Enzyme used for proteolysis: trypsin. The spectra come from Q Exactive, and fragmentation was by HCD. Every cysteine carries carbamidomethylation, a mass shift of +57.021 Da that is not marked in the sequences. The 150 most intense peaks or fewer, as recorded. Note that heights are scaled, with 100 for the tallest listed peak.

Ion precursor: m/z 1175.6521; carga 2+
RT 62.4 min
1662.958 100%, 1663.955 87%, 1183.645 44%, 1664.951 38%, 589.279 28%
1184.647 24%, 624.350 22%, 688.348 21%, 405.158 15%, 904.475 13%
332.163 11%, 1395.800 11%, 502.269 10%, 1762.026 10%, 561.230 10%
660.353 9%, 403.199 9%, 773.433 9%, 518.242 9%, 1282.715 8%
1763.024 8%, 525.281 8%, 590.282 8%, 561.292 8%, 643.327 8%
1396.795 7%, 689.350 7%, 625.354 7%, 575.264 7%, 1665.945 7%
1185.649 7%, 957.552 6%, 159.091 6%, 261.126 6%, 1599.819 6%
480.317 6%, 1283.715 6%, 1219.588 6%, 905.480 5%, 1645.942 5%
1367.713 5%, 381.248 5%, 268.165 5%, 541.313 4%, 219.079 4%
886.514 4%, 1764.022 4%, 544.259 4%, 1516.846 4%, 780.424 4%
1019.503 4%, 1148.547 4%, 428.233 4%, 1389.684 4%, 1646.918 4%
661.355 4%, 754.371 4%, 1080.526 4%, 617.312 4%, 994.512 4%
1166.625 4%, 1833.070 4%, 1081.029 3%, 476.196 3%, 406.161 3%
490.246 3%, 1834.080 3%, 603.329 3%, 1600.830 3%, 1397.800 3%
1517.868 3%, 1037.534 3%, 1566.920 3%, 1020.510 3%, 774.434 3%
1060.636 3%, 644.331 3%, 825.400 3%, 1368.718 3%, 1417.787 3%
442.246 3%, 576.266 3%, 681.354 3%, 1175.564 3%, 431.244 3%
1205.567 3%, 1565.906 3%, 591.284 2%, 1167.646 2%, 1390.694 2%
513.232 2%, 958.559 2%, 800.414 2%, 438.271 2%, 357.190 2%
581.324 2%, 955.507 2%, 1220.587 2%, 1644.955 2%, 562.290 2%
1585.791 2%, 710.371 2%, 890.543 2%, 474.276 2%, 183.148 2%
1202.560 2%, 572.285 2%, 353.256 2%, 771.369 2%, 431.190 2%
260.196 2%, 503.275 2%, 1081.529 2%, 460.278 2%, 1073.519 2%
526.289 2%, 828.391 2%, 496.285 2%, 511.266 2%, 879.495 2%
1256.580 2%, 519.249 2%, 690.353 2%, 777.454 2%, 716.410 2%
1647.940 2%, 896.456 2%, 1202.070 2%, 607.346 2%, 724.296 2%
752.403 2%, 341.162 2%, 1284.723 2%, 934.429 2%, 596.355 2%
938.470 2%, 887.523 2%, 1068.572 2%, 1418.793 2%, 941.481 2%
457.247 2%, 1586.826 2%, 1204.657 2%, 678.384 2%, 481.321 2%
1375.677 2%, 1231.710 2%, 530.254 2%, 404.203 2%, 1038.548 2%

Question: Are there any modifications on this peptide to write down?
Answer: Modified: yes (oxidation on M3).

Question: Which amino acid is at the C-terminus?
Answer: That is lysine (K).

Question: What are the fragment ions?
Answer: Imm-W 159.091 | internal AM(+15.99) 219.079 | internal M(+15.99)L 261.126 | internal AVP 268.165 | internal AM(+15.99)L 332.163 | b3-CH4SO 341.162 | internal LAVP 381.248 | internal AM(+15.99)LA 403.199 | internal AM(+15.99)LA iso1 404.203 | b3 405.158 | b3 iso1 406.161 | internal PGILV 480.317 | internal PGILV iso1 481.321 | a4 490.246 | b4 518.242 | b4 iso1 519.249 | b5-CH4SO 525.281 | b5-CH4SO iso1 526.289 | b5 589.279 | b5 iso1 590.282 | b5 iso2 591.284 | y5 603.329 | b6-CH4SO 624.350 | b6-CH4SO iso1 625.354 | a6 660.353 | a6 iso1 661.355 | b6 688.348 | b6 iso1 689.350 | b6 iso2 690.353 | y6 716.410 | y7 773.433 | y7 iso1 774.434 | y8 886.514 | y8 iso1 887.523 | b9 955.507 | y9 957.552 | y9 iso1 958.559 | y11 1183.645 | y11 iso1 1184.647 | y11 iso2 1185.649 | y12 1282.715 | y12 iso1 1283.715 | y12 iso2 1284.723 | y13 1395.800 | y13 iso1 1396.795 | y13 iso2 1397.800 | y15 1565.906 | y15 iso1 1566.920 | y16-H2O 1644.955 | y16-NH3 1645.942 | y16 1662.958 | y16 iso1 1663.955 | y16 iso2 1664.951 | y16 iso3 1665.945 | y17 1762.026 | y17 iso1 1763.024 | y17 iso2 1764.022 | y18 1833.070 | y18 iso1 1834.080

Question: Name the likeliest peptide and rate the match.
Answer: WAM(+15.99)LAVPGILVPEALGLGNWVK
Probability: 99%
Probable second peptide in the scan: VAGGPLGEVVDPLYPGGSFDPLGLAEDPEAFAELK [z=3] - y2 260.196 | y4 460.278 | y5 607.346 | y6 678.384 | b8 681.354 | b9 780.424 | b10 879.495 | y8 904.475 | y9 1019.503 | y10 1148.547 | b13 1204.657 | y11 1219.588 | b14 1367.713 | y13 1389.684 | y15 1599.819